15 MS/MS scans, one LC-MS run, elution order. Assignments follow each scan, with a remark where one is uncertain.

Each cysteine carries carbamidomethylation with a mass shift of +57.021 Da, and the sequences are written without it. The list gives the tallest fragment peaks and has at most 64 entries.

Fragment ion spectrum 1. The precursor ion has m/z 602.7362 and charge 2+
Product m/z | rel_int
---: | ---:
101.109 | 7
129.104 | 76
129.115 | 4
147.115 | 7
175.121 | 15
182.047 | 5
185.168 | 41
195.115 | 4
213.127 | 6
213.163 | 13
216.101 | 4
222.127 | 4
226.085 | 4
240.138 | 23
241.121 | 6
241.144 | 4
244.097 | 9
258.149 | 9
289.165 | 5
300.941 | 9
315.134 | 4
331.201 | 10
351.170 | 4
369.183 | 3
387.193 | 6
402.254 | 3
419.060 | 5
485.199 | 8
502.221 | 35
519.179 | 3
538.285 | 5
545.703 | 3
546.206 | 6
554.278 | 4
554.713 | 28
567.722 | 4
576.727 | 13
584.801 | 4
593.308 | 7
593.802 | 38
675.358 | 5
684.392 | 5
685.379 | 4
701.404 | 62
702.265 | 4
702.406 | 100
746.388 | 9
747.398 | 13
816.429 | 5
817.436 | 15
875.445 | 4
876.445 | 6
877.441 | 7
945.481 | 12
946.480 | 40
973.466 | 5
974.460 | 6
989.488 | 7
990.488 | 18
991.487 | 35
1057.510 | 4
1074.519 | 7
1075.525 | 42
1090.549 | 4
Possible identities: no peptide assigned

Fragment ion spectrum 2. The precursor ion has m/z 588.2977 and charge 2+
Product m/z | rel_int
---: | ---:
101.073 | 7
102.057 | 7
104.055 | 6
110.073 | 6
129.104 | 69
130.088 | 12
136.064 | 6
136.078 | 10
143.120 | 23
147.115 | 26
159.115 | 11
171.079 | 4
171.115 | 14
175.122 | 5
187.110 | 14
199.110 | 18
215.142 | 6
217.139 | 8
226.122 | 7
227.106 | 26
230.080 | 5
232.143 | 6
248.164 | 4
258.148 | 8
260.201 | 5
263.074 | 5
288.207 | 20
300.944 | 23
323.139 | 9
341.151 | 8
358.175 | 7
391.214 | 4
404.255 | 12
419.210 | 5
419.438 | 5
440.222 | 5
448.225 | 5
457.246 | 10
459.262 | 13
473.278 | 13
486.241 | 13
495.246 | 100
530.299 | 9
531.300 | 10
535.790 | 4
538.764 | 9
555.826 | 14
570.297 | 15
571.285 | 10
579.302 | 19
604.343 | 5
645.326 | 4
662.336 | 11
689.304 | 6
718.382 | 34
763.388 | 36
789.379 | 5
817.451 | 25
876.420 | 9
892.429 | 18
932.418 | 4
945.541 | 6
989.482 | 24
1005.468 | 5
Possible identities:
* VSPETMQQQK, firm
Mods: none
Formula: C48H82N14O18S
Precursor mass error: +13.3 ppm
Labelled peaks: 147.115 (y1), 531.300 (y4), 662.336 (y5), 763.388 (y6), 892.429 (y7), 989.482 (y8), 495.246 (y8++), 538.764 (y9++), 187.110 (b2), 129.104 (y1-H2O), 130.088 (y1-NH3), 258.148 (y2-NH3), 486.241 (y8-H2O++), 159.115 (a2), 101.073 (immonium Q), 102.057 (immonium E), 104.055 (immonium M)
Probably mixed in: DNKVNAESGLK (2+, m/z 587.81): 230.080 (b2), 260.201 (y2), 358.175 (b3), 404.255 (y4), 457.246 (b4), 718.382 (y7), 817.451 (y8)

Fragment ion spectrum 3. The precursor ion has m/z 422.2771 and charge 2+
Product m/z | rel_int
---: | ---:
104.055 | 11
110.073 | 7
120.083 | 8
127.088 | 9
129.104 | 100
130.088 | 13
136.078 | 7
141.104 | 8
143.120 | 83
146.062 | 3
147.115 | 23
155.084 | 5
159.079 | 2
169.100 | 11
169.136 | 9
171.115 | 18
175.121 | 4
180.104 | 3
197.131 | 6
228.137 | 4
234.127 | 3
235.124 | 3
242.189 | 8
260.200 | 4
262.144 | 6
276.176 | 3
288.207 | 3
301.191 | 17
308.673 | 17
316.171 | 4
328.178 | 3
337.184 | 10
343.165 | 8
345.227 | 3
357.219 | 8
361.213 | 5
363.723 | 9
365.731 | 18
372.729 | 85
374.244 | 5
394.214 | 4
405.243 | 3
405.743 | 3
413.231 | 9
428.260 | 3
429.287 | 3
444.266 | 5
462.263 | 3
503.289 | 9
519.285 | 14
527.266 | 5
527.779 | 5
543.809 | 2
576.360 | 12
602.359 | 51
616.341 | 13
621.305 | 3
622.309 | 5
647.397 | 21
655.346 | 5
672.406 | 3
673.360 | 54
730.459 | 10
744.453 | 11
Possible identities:
* LKVENLK, good
Mods: none
Formula: C38H70N10O11
Precursor mass error: +20.2 ppm
Labelled peaks: 147.115 (y1), 260.200 (y2), 374.244 (y3), 503.289 (y4), 602.359 (y5), 730.459 (y6), 365.731 (y6++), 242.189 (b2), 129.104 (y1-H2O), 130.088 (y1-NH3), 357.219 (y3-NH3)
Probably mixed in: GIGPGTVDK (2+, m/z 422.24): 171.115 (b2), 228.137 (b3), 262.144 (y2), 361.213 (y3), 462.263 (y4), 519.285 (y5), 616.341 (y6), 673.360 (y7)

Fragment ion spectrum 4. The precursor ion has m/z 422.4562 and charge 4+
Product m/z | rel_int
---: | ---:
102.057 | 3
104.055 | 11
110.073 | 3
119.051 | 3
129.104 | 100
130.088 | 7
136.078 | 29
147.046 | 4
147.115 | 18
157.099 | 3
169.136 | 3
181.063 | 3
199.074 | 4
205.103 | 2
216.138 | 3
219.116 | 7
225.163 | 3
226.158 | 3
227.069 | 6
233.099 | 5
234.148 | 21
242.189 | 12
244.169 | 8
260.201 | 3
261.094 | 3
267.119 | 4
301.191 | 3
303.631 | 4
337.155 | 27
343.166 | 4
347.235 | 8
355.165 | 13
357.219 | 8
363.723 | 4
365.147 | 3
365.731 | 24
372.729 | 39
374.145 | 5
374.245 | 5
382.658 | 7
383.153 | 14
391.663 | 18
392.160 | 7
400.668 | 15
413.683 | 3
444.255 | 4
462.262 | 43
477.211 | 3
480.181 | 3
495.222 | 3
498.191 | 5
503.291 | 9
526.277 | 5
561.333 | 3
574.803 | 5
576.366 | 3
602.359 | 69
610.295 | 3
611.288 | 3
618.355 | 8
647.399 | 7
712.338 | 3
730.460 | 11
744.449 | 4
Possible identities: no reliable match

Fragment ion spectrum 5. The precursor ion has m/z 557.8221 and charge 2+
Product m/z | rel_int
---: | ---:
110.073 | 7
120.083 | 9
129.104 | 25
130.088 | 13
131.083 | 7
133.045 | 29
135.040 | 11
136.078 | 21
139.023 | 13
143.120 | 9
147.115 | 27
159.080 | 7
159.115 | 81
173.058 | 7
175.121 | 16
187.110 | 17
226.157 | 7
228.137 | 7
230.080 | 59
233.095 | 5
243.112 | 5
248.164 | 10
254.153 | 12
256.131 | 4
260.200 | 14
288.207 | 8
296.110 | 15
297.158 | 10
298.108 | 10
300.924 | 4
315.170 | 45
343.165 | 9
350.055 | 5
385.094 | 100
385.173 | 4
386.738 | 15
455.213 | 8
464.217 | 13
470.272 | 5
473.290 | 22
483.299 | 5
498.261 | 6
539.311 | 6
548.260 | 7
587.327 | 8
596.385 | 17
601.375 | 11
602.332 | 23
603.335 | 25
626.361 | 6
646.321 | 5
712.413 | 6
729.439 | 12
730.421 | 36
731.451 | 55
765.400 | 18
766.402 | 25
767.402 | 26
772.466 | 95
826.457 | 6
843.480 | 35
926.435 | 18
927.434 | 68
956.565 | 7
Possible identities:
* GTINQNQVLK, good
Mods: none
Formula: C47H83N15O16
Precursor mass error: +13.8 ppm
Labelled peaks: 147.115 (y1), 260.200 (y2), 601.375 (y5), 729.439 (y6), 843.480 (y7), 956.565 (y8), 159.080 (b2), 129.104 (y1-H2O), 130.088 (y1-NH3), 712.413 (y6-NH3), 826.457 (y7-NH3), 470.272 (y8-NH3++), 254.153 (b3-H2O), 131.083 (a2)

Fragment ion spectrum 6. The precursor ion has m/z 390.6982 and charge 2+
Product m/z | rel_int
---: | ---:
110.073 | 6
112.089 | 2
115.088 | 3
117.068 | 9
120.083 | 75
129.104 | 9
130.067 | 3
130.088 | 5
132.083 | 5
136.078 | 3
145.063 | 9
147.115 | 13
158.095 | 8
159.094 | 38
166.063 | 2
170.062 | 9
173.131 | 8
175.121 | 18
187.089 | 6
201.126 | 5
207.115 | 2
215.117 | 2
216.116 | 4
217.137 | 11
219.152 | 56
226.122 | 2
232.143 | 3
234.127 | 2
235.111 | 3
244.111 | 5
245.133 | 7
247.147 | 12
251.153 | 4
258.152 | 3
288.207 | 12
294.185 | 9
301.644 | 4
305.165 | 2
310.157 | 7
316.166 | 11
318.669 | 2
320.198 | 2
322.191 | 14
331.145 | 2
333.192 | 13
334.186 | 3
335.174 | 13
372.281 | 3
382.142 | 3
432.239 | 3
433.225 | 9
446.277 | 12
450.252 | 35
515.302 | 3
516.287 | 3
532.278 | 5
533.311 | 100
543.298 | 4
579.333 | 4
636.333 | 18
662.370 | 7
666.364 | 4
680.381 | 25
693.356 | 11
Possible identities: unassigned

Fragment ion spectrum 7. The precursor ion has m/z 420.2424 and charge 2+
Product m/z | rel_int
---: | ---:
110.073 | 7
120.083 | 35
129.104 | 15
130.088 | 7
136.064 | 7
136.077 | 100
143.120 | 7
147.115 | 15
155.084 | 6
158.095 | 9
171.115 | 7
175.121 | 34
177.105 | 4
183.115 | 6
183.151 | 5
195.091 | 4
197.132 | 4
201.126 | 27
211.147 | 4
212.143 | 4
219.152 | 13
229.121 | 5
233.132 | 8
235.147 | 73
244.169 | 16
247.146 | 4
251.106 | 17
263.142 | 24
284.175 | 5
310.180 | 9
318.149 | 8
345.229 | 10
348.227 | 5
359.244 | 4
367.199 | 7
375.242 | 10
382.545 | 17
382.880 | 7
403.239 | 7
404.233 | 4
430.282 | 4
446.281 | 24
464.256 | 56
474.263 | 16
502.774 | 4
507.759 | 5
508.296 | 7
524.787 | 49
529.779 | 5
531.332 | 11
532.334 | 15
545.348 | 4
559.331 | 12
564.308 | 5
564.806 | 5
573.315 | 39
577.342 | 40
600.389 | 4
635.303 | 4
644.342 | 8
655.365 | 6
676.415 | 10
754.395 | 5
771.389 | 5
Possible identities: no reliable match

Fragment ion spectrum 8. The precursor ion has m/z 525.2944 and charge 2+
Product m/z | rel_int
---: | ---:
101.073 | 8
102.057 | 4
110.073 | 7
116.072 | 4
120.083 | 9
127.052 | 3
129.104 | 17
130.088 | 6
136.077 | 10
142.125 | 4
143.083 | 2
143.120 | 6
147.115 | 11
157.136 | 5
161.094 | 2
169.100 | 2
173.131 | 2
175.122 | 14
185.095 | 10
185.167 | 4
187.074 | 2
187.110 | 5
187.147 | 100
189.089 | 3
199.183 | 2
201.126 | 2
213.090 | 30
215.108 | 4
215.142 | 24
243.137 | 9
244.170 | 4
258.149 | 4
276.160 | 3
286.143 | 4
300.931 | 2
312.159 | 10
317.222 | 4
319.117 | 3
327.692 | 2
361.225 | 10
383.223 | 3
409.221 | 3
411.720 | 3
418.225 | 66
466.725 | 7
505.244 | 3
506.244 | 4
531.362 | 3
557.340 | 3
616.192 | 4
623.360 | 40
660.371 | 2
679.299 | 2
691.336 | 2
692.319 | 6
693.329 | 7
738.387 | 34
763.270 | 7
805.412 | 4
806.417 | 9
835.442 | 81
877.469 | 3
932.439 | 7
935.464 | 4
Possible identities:
* TIPDVYSVR, fair
Labelled peaks: 175.122 (y1), 361.225 (y3), 623.360 (y5), 738.387 (y6), 835.442 (y7), 418.225 (y7++), 215.142 (b2), 409.221 (y7-H2O++), 187.147 (a2), 169.100 (internal SV-H2O), 185.095 (internal PD-CO), 187.110 (internal SV), 213.090 (internal PD), 215.108 (internal DV), 312.159 (internal PDV), 136.077 (immonium Y)

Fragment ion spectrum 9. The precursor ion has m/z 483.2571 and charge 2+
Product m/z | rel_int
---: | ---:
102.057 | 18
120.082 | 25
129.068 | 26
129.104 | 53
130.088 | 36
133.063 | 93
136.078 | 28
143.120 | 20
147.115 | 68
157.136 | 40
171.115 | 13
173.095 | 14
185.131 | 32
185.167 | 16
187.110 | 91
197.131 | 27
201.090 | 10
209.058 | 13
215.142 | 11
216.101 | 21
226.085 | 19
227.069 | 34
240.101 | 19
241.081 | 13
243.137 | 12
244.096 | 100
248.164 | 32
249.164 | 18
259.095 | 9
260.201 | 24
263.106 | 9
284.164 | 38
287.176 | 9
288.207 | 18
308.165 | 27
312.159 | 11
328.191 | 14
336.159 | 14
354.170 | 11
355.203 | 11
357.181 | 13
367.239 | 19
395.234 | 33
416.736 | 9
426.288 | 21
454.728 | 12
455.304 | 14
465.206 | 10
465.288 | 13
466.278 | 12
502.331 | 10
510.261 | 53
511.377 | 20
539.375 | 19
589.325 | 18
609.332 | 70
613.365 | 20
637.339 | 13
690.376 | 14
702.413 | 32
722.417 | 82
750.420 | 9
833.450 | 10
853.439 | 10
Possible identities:
* DQLVDFTK, firm
Mods: none
Formula: C43H68N10O15
Precursor mass error: +13.5 ppm
Labelled peaks: 147.115 (y1), 248.164 (y2), 395.234 (y3), 510.261 (y4), 609.332 (y5), 722.417 (y6), 244.096 (b2), 357.181 (b3), 129.104 (y1-H2O), 130.088 (y1-NH3), 833.450 (y7-NH3), 416.736 (y7-H2O++), 226.085 (b2-H2O), 227.069 (b2-NH3), 216.101 (a2), 328.191 (internal LVD), 120.082 (immonium F)

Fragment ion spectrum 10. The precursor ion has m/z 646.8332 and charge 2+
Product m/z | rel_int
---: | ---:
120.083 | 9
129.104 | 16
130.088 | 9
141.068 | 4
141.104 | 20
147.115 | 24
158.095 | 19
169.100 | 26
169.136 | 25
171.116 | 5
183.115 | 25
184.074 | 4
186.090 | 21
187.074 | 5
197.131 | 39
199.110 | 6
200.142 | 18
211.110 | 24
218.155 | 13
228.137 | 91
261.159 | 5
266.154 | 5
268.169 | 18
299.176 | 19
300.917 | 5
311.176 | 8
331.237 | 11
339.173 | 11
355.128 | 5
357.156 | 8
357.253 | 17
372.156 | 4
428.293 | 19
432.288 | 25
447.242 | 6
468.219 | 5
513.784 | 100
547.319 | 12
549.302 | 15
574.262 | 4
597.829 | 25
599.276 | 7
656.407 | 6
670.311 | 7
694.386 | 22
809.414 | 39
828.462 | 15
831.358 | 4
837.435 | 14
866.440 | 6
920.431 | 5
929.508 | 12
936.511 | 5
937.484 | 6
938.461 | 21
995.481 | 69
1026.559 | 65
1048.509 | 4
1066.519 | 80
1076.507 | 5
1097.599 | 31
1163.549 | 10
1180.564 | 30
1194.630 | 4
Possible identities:
* NNQVGGYLWNK, fair
Labelled peaks: 147.115 (y1), 261.159 (y2), 447.242 (y3), 837.435 (y7), 936.511 (y8), 357.156 (b3), 129.104 (y1-H2O), 130.088 (y1-NH3)
Probably mixed in: INAGEDFDTLAK (2+, m/z 647.33): 218.155 (y2), 228.137 (b2), 299.176 (b3), 331.237 (y3), 432.288 (y4), 547.319 (y5), 694.386 (y6), 809.414 (y7), 938.461 (y8), 995.481 (y9), 1066.519 (y10), 1076.507 (b10), 1180.564 (y11)

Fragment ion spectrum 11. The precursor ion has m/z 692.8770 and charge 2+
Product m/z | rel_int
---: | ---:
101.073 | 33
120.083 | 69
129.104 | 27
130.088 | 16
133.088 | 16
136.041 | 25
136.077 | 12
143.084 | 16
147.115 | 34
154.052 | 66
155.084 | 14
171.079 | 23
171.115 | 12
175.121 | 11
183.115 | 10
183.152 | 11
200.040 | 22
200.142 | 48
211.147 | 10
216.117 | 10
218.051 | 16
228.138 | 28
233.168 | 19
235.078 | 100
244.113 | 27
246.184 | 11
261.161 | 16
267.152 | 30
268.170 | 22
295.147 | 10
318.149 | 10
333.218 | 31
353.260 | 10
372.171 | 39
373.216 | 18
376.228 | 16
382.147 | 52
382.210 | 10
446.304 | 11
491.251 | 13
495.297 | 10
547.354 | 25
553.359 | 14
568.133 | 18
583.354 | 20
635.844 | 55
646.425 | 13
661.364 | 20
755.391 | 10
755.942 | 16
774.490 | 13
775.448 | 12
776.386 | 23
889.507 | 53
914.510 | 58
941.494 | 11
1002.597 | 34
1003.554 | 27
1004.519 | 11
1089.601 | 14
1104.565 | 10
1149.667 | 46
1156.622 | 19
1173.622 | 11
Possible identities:
* SM[Oxidation]FLDQVTISVK isolated at M+1, good
Mods: oxidation on M2
Formula: C61H102N14O20S
Labelled peaks: 147.115 (y1), 246.184 (y2), 333.218 (y3), 446.304 (y4), 547.354 (y5), 646.425 (y6), 774.490 (y7), 889.507 (y8), 1002.597 (y9), 1149.667 (y10), 235.078 (b2), 382.147 (b3), 129.104 (y1-H2O), 130.088 (y1-NH3), 171.079 (b2-CH4SO), 318.149 (b3-CH4SO), 101.073 (immonium Q), 120.083 (immonium F)

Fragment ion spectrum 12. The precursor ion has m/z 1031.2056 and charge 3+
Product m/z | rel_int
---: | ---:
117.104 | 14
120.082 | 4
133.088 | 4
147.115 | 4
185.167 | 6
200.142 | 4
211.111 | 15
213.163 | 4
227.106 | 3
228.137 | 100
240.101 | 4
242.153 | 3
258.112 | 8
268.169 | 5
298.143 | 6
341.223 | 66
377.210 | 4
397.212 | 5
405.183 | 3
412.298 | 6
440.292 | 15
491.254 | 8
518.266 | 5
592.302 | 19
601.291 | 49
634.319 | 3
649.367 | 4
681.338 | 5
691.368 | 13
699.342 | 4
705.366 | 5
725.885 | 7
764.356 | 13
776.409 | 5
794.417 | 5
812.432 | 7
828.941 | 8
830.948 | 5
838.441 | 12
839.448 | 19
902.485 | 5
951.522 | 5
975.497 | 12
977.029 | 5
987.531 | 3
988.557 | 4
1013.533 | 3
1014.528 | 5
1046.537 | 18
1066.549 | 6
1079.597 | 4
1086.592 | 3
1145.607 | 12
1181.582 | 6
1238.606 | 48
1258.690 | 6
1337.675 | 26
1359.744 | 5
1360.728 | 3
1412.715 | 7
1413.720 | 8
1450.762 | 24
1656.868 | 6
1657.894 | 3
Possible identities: no peptide assigned

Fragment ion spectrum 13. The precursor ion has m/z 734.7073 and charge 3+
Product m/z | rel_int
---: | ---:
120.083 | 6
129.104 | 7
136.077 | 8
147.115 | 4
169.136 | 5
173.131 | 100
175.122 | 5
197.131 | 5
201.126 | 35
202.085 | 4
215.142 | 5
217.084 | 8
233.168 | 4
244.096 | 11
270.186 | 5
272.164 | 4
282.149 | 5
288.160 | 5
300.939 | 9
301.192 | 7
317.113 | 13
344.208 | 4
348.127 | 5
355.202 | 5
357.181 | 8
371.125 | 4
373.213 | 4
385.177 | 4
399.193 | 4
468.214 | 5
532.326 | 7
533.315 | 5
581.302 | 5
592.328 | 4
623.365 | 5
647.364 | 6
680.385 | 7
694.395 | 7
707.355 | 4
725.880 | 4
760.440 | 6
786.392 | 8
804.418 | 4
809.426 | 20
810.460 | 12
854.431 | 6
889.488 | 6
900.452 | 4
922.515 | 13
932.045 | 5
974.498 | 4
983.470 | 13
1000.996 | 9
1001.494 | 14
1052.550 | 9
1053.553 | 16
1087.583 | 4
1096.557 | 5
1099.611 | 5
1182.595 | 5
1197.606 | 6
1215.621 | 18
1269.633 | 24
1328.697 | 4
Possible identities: no reliable match

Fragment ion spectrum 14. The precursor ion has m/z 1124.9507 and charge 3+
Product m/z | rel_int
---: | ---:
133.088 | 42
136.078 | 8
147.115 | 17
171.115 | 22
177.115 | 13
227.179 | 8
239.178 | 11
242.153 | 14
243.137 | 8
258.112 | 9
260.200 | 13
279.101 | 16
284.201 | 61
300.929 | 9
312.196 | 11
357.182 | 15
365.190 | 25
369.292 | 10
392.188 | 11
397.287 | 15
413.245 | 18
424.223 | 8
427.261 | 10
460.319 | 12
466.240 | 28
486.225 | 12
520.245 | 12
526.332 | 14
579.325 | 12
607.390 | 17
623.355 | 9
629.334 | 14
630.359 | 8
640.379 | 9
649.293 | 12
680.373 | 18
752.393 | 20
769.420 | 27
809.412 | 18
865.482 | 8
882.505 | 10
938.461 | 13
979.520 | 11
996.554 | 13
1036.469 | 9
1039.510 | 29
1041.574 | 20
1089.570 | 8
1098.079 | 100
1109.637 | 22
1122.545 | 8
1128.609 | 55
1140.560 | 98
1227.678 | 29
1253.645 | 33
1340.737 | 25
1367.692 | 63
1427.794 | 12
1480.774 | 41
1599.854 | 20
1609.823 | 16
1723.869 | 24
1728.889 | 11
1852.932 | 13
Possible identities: no confident match

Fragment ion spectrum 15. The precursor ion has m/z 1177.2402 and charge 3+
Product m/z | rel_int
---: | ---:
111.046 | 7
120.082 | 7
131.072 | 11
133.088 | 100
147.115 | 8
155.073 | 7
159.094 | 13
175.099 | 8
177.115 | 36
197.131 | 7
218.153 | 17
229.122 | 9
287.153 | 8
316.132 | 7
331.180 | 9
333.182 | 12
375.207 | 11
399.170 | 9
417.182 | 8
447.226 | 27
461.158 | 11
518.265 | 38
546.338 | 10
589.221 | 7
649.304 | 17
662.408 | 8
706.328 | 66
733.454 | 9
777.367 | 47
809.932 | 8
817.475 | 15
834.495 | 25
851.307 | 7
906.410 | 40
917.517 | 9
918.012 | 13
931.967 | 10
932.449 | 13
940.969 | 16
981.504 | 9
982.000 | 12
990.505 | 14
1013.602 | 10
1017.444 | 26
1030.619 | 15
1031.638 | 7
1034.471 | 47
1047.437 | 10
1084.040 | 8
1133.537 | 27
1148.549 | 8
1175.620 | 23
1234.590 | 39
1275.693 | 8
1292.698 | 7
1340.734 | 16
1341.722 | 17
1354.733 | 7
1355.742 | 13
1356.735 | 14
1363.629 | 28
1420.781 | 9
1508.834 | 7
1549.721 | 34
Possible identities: none found

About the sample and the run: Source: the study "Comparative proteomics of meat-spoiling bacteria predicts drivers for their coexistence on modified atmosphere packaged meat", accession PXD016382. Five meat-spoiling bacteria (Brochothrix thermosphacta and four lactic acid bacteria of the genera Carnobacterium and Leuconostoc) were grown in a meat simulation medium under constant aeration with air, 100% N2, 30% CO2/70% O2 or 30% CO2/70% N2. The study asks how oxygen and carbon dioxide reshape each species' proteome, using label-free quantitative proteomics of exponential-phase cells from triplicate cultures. Recorded for this sample: material: bacterial cells; medium: meat simulation medium; time: exponential growth phase. The proteins had been digested by trypsin. Acquired on Q Exactive HF-X with HCD.